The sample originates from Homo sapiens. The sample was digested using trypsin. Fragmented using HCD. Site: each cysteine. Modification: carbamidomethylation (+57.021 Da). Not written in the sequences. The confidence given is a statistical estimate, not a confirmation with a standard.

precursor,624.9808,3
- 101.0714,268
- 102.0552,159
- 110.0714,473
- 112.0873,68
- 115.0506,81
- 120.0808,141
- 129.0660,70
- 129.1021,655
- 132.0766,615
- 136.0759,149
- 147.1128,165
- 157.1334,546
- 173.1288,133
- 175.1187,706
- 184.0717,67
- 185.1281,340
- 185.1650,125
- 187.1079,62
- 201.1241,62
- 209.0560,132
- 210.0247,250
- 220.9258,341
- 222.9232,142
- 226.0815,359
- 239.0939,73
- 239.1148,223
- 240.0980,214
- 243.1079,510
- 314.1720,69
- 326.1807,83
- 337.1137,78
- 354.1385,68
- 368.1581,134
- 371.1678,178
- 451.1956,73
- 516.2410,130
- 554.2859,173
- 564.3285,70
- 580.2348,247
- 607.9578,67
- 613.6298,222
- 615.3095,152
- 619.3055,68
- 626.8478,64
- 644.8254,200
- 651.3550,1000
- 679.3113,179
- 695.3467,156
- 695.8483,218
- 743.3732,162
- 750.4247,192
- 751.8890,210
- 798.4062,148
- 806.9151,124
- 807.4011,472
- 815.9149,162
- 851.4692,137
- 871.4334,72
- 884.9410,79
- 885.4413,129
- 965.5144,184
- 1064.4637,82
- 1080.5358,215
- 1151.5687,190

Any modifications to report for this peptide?
Yes (deamidation on N8).

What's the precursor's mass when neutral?
Applying (m/z − 1.00728) × 3 yields 1871.921 Da.

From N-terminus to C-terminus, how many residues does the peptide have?
16 residues.

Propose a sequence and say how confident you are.
NQQITHAN(deam)NTVSNFKR (confidence 95%)

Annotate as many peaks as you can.
175.1187 y1+, 564.3285 y4+, 651.3550 y5+, 326.1807 y5++, 750.4247 y6+, 851.4692 y7+, 965.5144 y8+, 1080.5358 y9+, 1151.5687 y10+, 644.8254 y11++, 695.3467 y12++, 751.8890 y13++, 815.9149 y14++, 243.1079 b2+, 371.1678 b3+, 743.3732 y13-NH3++, 806.9151 y14-H2O++, 807.4011 y14-NH3++, 871.4334 y15-NH3++, 226.0815 b2-NH3+, 354.1385 b3-NH3+, 619.3055 precursor-NH3+++, 173.1288 int(TV-CO), 187.1079 int(VS), 201.1241 int(TV), 239.1148 int(TH), 101.0714 imm. Q, 110.0714 imm. H, 112.0873 imm. R-NH3, 120.0808 imm. F, 695.8483 y12++ 13C
Probable co-eluting peptide: ALEQQVEEM(ox)R (2+, m/z 624.80): 185.1281 b2+, 314.1720 b3+, 451.1956 y3+, 580.2348 y4+, 679.3113 y5+, 1064.4637 y8+